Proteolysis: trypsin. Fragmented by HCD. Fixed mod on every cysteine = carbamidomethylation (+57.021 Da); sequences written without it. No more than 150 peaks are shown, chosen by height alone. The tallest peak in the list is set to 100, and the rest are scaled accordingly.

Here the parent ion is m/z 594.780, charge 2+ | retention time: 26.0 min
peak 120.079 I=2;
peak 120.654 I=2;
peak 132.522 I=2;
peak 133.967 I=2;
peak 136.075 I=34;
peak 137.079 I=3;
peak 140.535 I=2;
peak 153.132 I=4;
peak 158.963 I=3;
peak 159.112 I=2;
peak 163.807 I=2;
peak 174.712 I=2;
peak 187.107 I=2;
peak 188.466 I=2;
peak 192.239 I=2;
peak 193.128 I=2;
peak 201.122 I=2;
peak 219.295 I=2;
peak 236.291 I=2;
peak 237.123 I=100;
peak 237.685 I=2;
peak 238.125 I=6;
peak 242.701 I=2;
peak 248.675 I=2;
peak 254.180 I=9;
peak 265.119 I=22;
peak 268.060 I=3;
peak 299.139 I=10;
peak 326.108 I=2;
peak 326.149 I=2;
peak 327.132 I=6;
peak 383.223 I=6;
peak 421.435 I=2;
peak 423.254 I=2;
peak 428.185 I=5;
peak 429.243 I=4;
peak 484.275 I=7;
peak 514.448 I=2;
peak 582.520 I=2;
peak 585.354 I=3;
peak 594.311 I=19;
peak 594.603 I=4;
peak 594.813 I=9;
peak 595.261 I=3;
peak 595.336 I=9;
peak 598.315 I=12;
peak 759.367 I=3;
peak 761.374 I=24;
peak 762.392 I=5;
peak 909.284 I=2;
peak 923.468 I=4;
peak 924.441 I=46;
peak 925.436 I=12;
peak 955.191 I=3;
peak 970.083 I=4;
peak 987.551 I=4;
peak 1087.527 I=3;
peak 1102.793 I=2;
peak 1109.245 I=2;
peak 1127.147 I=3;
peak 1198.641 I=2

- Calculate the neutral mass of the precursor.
  The value is 1187.545 Da, the product of (m/z − 1.00728) and 2.

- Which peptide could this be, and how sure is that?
  * TYYYNTETK[Label:13C(6)] [near certain]

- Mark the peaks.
  153.132 = y1 +K[Label:13C(6)], 254.180 = y2 +T, 383.223 = y3 +E, 484.275 = y4 +T, 598.315 = y5 +N, 761.374 = y6 +Y, 924.441 = y7 +Y, 1087.527 = y8 +Y, 265.119 = b2 +TY, 428.185 = b3 +Y, 237.123 = a2, 299.139 = internal YY-CO, 327.132 = internal YY, 136.075 = immonium Y, 137.079 = immonium Y M+1, 238.125 = a2 M+1, 925.436 = y7 M+1